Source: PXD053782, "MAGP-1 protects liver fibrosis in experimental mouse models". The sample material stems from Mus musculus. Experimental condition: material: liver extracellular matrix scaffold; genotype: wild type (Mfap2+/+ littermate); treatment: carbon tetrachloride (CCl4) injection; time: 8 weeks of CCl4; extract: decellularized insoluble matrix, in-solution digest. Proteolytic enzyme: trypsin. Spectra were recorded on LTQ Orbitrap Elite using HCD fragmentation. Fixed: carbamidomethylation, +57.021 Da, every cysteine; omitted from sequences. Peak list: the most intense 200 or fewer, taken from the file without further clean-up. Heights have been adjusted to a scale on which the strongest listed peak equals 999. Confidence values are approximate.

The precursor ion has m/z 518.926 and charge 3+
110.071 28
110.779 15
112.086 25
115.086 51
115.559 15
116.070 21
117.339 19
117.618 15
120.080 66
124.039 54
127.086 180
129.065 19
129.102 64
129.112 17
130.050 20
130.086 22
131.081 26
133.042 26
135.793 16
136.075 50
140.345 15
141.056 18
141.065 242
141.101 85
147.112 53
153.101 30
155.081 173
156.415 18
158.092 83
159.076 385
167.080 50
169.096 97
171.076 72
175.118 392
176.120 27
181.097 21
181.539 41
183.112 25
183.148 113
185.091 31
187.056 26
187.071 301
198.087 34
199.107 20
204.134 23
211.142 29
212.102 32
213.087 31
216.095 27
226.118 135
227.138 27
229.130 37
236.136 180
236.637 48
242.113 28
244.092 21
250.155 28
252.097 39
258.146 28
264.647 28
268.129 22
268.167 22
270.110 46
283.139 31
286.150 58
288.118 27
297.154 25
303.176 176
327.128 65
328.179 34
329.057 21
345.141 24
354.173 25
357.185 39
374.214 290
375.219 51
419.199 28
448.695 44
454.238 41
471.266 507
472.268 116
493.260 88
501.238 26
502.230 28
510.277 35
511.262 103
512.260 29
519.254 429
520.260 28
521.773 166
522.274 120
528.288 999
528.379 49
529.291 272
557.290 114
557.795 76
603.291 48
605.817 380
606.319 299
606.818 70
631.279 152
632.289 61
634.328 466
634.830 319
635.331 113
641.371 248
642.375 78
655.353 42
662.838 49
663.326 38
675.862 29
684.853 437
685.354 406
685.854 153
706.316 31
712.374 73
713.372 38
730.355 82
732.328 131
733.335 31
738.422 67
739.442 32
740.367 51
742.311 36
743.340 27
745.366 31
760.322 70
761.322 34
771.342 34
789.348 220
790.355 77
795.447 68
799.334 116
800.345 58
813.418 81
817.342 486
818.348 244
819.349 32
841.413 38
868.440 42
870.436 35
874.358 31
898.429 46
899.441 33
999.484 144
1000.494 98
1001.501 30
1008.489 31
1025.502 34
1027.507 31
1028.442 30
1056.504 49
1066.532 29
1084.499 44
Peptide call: none found
Neutral mass: 1553.756 Da